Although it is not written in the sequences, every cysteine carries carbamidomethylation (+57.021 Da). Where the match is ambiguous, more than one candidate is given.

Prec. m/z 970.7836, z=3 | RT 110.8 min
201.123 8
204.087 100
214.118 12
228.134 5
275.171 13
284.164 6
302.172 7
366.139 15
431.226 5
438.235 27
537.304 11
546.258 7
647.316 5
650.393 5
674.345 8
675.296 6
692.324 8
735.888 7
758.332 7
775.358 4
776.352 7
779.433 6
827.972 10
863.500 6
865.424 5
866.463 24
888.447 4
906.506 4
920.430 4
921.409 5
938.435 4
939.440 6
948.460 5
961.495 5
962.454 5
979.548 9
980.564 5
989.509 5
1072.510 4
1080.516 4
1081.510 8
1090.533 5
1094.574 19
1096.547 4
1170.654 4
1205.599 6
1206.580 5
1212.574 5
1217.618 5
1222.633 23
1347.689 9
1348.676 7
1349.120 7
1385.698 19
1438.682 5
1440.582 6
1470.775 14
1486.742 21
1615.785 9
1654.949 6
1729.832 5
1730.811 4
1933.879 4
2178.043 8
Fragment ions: none made
Possible peptides: unknown
Precursor neutral mass: 2909.329 Da

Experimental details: Species listed for the study: Escherichia coli and Homo sapiens. Conditions of this sample: material: feces; method: Q Exactive HF, DDA; workflow: F06. The digesting enzyme was trypsin.